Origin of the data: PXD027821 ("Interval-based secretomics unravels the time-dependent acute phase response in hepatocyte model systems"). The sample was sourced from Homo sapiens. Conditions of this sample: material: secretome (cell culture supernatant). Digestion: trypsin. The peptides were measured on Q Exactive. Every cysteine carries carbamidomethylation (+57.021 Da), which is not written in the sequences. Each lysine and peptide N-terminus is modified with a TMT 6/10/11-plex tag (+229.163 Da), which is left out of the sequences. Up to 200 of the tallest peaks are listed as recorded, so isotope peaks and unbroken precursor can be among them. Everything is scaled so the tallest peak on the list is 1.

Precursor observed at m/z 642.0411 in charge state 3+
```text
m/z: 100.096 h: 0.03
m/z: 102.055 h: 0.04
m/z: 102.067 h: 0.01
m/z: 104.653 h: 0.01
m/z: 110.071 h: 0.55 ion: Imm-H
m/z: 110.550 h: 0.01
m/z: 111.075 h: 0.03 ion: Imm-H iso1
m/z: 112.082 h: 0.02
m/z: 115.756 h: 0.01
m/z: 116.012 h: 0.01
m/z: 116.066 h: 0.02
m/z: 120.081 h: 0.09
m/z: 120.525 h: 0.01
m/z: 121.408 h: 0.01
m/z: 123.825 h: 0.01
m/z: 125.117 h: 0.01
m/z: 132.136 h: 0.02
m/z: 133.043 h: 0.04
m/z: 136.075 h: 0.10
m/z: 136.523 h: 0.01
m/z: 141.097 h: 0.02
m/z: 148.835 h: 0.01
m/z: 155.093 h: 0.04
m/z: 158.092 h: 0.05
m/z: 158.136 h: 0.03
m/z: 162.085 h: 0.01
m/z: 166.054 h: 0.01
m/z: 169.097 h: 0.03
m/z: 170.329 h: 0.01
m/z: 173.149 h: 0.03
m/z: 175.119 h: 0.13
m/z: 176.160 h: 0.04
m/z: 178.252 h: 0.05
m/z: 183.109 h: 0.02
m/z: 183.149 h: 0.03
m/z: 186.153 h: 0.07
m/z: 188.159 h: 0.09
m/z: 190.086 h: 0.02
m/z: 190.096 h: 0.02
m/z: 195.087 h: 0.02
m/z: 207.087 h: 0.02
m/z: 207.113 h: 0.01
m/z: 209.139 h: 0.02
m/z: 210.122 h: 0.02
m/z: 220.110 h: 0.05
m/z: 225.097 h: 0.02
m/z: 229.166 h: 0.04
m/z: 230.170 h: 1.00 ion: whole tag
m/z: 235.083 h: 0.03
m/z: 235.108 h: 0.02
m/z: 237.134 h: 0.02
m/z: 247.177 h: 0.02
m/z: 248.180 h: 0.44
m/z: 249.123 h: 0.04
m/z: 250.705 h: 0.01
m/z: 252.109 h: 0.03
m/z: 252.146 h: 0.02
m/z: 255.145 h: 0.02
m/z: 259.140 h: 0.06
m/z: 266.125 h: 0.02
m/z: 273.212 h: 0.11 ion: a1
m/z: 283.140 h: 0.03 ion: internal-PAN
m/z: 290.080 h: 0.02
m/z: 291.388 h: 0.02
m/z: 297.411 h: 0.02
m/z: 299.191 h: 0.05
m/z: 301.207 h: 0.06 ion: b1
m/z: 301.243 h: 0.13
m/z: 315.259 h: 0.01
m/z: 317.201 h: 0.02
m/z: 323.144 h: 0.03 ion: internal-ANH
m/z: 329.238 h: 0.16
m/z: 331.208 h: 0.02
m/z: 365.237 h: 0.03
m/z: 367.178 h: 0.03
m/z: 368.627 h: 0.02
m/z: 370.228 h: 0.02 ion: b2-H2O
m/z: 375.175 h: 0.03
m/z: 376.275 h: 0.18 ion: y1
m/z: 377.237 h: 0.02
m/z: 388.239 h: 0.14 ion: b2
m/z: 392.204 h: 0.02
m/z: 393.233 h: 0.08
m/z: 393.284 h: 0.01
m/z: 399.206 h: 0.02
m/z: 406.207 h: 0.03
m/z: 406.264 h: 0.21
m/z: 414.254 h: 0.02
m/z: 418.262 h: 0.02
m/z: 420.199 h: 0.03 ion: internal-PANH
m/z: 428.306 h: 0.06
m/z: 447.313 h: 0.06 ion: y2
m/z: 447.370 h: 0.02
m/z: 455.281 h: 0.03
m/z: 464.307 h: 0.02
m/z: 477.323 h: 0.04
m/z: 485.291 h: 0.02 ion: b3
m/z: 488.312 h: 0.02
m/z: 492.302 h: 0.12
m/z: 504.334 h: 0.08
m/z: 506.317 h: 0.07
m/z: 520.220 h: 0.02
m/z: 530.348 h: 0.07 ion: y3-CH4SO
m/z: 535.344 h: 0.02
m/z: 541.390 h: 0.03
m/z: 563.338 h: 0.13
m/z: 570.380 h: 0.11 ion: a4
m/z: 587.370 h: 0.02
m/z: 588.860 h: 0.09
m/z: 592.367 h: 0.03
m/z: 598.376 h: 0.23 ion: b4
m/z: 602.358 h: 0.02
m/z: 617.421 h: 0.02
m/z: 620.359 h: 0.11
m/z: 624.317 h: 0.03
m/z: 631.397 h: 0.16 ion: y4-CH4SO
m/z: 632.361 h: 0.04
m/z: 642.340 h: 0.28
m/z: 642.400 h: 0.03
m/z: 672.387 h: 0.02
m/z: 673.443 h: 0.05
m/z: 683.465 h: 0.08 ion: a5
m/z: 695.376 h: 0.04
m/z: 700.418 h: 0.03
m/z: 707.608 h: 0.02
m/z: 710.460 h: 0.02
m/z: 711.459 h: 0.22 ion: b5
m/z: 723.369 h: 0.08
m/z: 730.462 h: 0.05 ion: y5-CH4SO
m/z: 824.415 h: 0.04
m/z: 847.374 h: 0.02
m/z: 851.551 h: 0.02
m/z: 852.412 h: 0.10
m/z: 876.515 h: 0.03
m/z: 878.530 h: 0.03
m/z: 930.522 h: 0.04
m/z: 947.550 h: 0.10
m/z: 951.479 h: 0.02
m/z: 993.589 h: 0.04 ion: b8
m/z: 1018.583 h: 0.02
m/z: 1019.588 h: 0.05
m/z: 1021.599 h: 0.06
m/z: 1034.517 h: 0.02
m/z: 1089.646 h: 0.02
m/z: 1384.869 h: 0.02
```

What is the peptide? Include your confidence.
ASPLLPANHVTM[Oxidation]AK
Assignment confidence: confident, 99%

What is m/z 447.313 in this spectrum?
m/z 447.313 is y2: the last 2 residues (AK), charge 1+.

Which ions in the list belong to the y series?
y1 and y2.

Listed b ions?
b1, b2, b3, b4, b5 and b8.